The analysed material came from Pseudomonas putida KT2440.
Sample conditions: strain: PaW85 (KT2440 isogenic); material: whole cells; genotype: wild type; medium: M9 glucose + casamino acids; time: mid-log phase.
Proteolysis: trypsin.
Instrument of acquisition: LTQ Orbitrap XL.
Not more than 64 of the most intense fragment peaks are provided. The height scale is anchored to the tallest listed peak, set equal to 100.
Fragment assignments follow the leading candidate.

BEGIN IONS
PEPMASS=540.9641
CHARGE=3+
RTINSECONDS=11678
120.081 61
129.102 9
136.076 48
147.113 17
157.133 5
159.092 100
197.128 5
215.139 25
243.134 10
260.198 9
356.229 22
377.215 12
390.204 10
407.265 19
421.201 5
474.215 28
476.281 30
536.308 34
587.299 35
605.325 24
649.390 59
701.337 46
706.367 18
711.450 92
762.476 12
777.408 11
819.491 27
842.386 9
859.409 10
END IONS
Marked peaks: 120.081 (immonium F), 649.390 (y5), 701.337 (b6), 587.299 (b5), 536.308 (y4), 474.215 (b4), 819.491 (y7), 215.139 (internal IE-CO), 407.265 (y3), 147.113 (y1), 762.476 (y6), 390.204 (internal IEF), 243.134 (internal IE), 859.409 (b8), 129.102 (y1-H2O), 260.198 (y2), 842.386 (b8-NH3), 421.201 (b8-H2O 2+)
Possible identities:
* MRDALNTGLIEFLK - 99%
PTMs: none; Formula: C72H121N19O21S; Calculated monoisotopic mass: 1619.8705 Da; Share of listed intensity explained: 54%; Cleavages seen: 10 of 13; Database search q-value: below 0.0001; From protein: Probable M18 family aminopeptidase 2 (apeB, Q88M44); Neutral mass: 1619.870 Da